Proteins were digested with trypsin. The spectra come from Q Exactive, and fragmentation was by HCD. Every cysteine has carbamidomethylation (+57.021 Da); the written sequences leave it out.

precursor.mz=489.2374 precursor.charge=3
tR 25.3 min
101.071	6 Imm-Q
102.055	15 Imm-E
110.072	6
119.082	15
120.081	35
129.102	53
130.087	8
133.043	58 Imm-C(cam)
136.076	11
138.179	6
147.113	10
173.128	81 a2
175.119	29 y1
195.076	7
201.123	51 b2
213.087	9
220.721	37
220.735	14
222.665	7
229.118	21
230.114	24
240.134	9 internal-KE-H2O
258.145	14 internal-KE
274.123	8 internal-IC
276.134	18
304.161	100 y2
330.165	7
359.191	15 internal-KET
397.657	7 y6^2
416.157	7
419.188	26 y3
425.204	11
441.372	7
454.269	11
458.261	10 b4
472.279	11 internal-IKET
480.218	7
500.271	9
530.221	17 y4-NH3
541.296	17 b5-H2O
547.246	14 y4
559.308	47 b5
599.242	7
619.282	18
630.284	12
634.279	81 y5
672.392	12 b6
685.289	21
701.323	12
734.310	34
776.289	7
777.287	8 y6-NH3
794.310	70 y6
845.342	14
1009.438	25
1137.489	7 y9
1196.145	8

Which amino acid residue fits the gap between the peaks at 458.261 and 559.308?
The spacing of 101.047 matches threonine (T), whose residue mass is 101.048.

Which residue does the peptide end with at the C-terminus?
R, arginine.

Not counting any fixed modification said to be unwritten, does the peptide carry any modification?
Negative.

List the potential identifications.
#1 SIKETICSQDER, probability 0.99

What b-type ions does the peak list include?
b2, b4, b5 and b6.